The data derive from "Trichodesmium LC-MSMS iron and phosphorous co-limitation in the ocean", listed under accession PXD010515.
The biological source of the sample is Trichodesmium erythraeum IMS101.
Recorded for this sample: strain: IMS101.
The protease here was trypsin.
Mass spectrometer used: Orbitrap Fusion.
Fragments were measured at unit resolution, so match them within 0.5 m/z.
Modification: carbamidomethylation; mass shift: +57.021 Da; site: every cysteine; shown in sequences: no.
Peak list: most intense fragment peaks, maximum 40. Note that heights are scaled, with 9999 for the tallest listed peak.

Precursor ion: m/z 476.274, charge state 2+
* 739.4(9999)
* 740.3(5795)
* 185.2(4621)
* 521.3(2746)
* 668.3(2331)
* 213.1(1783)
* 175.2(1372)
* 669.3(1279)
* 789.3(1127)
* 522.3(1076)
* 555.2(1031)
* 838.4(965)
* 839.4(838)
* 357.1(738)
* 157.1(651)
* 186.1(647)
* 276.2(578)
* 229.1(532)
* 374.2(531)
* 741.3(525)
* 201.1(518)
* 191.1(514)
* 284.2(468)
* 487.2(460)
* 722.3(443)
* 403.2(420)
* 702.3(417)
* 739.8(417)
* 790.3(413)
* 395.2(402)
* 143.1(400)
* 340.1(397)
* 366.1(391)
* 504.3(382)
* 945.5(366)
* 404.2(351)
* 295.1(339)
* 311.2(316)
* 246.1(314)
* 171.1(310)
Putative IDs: {"LVAFFQAR": 0.99}
PTMs: none
Matched intensity: 64%
Cleavages seen: 7 of 7
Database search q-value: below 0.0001
Source protein: HAD superfamily (Subfamily IA) hydrolase, TIGR01548 (Tery_3452, Q10YY0)
Organism: Trichodesmium erythraeum
Observed mass: 950.533 Da
Peak labels: 175.2 y1; 246.1 y2; 374.2 y3; 521.3 y4; 668.3 y5; 739.4 y6; 838.4 y7; 213.1 b2; 284.2 b3; 157.1 y1-H2O; 229.1 y2-NH3; 357.1 y3-NH3; 504.3 y4-NH3; 722.3 y6-NH3; 185.2 a2; 522.3 y4 isotope; 669.3 y5 isotope